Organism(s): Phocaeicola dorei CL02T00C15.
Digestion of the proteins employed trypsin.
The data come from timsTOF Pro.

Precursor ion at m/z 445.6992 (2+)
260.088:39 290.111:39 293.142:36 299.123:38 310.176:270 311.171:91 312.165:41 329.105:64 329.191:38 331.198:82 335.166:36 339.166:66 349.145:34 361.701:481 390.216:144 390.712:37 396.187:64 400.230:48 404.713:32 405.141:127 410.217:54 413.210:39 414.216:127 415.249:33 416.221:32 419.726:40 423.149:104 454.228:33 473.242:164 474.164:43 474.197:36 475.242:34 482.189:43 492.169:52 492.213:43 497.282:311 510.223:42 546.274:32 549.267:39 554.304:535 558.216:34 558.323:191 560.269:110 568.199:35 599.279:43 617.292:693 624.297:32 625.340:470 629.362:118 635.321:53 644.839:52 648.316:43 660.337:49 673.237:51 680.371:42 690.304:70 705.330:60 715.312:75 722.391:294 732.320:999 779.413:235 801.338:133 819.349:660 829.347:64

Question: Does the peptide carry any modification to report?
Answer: No, none to report.

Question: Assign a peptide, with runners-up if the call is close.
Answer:
1) ASDGSYYK - 0.99

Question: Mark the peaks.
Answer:
y2 310.176
y3 473.242
y4 560.269
y5 617.292
y6 732.320
y7 819.349
y5-H2O 599.279
y7-H2O 801.338
SDG internal 260.088
DGSY internal 423.149

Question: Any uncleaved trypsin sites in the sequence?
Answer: No.